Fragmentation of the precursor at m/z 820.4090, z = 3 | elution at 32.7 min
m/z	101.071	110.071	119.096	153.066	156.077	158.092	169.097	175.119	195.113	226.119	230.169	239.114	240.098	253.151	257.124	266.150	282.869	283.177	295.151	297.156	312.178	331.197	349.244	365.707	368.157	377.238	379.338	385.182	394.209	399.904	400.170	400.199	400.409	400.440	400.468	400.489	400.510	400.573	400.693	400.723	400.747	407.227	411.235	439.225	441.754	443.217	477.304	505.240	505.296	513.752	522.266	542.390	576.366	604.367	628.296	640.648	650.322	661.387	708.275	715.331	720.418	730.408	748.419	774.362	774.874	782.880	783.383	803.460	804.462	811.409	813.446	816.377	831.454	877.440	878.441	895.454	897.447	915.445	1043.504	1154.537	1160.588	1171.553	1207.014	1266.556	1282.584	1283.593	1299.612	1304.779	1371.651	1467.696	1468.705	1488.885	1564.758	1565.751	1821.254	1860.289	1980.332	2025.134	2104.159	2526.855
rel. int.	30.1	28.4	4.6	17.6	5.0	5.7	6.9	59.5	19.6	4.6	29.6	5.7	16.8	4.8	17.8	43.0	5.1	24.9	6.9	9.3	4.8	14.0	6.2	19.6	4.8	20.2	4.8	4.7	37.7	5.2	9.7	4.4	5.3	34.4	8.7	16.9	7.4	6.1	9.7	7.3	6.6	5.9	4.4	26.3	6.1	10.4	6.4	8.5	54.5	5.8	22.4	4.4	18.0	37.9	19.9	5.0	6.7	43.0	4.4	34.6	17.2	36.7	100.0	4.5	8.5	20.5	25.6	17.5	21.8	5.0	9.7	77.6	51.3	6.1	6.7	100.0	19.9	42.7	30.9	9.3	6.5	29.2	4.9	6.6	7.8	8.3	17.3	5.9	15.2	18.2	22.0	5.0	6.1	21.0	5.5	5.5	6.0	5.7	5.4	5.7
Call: (+229.16)-FQVGSM(+15.99)PPAQQQVTSGQMHR
Confidence: 99%
Theoretical neutral mass: 2458.2048 Da | Precursor mass error: +0.1 ppm | Intensity explained: 71% | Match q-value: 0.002 | Observed mass: 2458.205 Da | Residues whose order the peaks leave open: P8-A9, G16-Q17
Identified fragments: 895.454 = b6+; 748.419 = b5+; 816.377 = y7+; 175.119 = y1+; 505.296 = b2+; 831.454 = b6-CH4SO+; 266.150 = internal PPA; 661.387 = b4+; 915.445 = y8+; 604.367 = b3+; 394.209 = internal PPAQ; 730.408 = b5-H2O+; 715.331 = y6+; 1043.504 = y9+; 101.071 = Q immonium; 230.169 = cleaved tag; 1171.553 = y10+; 110.071 = H immonium; 783.383 = y14++ M+1; 522.266 = internal PPAQQ; 1468.705 = y13+ M+1; 782.880 = y14++; 377.238 = b1+; 628.296 = y5+; 195.113 = internal PP; 1467.696 = y13+; 576.366 = a3+; 257.124 = internal QQ; 1299.612 = y11+; 720.418 = a5+; 443.217 = y3+; 1154.537 = y10-NH3+; 297.156 = internal PAQ; 1283.593 = y11-NH3+ M+1; 1282.584 = y11-NH3+; 169.097 = internal PA; 295.151 = y2-NH3+; 878.441 = b6-H2O+ M+1; 650.322 = internal PPAQQQ; 1160.588 = b9+; 477.304 = a2+; 349.244 = a1+; 1564.758 = y14+; 877.440 = b6-H2O+; 158.092 = y1-NH3+; 312.178 = y2+; 385.182 = internal QQQ

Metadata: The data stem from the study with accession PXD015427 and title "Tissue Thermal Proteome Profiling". This one is from Rattus norvegicus. Digested with trypsin. Mass spectrometer Q Exactive, fragmentation HCD.